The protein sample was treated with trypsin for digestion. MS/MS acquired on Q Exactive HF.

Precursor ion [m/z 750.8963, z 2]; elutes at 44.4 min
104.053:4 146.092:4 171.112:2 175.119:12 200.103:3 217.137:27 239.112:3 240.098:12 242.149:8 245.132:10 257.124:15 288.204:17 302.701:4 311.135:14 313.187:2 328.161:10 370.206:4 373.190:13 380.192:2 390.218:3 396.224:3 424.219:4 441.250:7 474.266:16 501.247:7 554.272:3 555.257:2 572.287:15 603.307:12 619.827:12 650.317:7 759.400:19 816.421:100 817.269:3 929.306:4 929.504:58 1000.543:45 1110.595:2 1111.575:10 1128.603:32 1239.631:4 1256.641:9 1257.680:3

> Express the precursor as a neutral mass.
1499.778 Da, i.e. (m/z − 1.00728) × 2.

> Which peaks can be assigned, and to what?
- 175.119: y1 +R
- 288.204: y2 +I
- 474.266: y4 +GE
- 603.307: y5 +E
- 759.400: y7 +GV
- 816.421: y8 +G
- 929.504: y9 +I
- 1000.543: y10 +A
- 1128.603: y11 +Q
- 245.132: b2 +ML
- 373.190: b3 +Q
- 501.247: b4 +Q
- 572.287: b5 +A
- 1110.595: y11-H2O
- 1111.575: y11-NH3
- 1239.631: y12-NH3
- 619.827: y12-H2O^2
- 554.272: b5-H2O
- 555.257: b5-NH3
- 217.137: a2
- 171.112: IG internal
- 200.103: QA internal
- 242.149: LQ internal
- 257.124: QQ internal
- 313.187: QAI internal
- 328.161: QQA internal
- 370.206: LQQ internal
- 104.053: immonium M

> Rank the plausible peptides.
MLQQAIGGVEGEIR
Confidence: 0.99
Lower-ranked matches: none in contention

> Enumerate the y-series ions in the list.
y1, y2, y4, y5, y7, y8, y9, y10 and y11.

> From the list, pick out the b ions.
b2, b3, b4 and b5.